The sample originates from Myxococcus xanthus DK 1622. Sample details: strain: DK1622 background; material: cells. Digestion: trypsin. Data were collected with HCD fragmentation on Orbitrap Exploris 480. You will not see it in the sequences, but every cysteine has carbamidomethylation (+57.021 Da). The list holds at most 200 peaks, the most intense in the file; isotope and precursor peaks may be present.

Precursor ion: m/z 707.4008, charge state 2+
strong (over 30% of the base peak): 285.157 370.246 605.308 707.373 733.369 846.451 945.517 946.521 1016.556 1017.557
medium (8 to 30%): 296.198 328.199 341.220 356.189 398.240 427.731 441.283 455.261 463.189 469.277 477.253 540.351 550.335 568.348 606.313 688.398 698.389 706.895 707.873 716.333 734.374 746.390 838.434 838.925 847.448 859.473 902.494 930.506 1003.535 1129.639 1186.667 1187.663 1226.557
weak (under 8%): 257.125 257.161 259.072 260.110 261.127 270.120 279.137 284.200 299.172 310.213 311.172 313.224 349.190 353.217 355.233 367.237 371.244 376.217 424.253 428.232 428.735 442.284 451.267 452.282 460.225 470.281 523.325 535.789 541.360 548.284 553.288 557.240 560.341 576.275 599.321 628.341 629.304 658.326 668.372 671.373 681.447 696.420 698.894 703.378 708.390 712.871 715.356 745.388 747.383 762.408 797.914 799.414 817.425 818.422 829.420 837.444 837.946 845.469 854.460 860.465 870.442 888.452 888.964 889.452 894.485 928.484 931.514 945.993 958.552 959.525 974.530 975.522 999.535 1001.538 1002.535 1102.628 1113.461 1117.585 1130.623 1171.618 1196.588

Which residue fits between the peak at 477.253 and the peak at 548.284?
Gap of 71.031 observed, consistent with residue mass 71.037 for alanine (A).

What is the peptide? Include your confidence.
GGIGLAVIQGAQMAK - 99%

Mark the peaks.
y3+ 349.190
y4+ 477.253
y5+ 548.284
y6+ 605.308
y7+ 733.369
y8+ 846.451
y9+ 945.517
y10+ 1016.556
y11+ 1129.639
y12+ 1186.667
b4+ 285.157
b5+ 398.240
b6+ 469.277
b7+ 568.348
y4-NH3+ 460.225
y7-NH3+ 716.333
y8-NH3+ 829.420
y9-NH3+ 928.484
y10-NH3+ 999.535
b6-H2O+ 451.267
b7-H2O+ 550.335
a4+ 257.161
a5+ 370.246
a6+ 441.283
a7+ 540.351
parent-H2O++ 698.389
int QGA 257.125
int IGL 284.200
int IQG 299.172
int VIQ 341.220
int IGLA 355.233
a6+ isotope 442.284
b6+ isotope 470.281
y6+ isotope 606.313
parent-H2O++ isotope 698.894
y7+ isotope 734.374
y8+ isotope 847.448
y9+ isotope 946.521
y10+ isotope 1017.557
y12+ isotope 1187.663

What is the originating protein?
S-(hydroxymethyl)glutathione dehydrogenase (MXAN_7094, Q1CWL6), residues 196 to 210.

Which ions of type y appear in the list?
y3, y4, y5, y6, y7, y8, y9, y10, y11 and y12.

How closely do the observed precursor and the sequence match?
Expected m/z 707.3978; deviation +4.3 ppm.

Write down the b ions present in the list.
b4, b5, b6 and b7.